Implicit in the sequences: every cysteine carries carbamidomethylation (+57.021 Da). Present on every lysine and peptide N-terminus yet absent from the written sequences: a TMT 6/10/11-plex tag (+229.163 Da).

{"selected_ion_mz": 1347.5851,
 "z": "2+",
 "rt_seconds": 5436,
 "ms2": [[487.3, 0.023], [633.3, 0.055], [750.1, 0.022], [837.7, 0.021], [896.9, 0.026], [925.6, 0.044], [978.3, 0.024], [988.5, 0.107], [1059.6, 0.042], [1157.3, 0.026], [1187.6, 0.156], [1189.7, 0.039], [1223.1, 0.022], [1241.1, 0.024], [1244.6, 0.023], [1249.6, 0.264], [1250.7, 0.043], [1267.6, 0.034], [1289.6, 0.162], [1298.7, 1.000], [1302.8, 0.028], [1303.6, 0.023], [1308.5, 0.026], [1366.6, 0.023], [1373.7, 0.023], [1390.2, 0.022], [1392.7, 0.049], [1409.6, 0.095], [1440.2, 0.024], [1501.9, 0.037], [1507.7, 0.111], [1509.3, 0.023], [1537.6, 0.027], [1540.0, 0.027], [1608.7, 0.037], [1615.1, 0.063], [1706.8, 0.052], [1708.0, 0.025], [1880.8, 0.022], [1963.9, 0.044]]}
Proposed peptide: AGEAS[Phospho]AES[Phospho]TGAADGAAPEEGEAK, low, 45% or AGEAS[Phospho]AEST[Phospho]GAADGAAPEEGEAK, very low, 30% or AGEASAES[Phospho]T[Phospho]GAADGAAPEEGEAK, very low, 15%
The doubt is over which residue is modified.
Protein: Brain acid soluble protein 1 (Basp1, Q91XV3) | Position in protein: 124-146 | Taxon: Mus musculus | Neutral mass: 2693.156 Da
Ions assigned (best match): y4 (633.3); y7 (988.5); y8 (1059.6); y10 (1187.6); y11 (1302.8); y12 (1373.7); y14 (1501.9); b3 (487.3); b7 (925.6); b12 (1392.7); b13 (1507.7); b16 (1706.8); b13-H3PO4 (1409.6); b15-H3PO4 (1537.6); b16-H3PO4 (1608.7); b19-H3PO4 (1963.9); precursor-H3PO4^2 (1298.7)

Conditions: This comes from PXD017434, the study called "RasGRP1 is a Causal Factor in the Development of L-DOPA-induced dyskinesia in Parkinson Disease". The sample originates from Mus musculus. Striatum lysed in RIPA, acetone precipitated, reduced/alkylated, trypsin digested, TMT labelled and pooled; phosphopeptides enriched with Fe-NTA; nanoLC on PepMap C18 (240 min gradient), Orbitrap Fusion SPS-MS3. Enzymatic digestion was performed using trypsin. Run on Orbitrap Fusion, fragmented with CID. The fragment scans are low resolution (about ±0.5 m/z).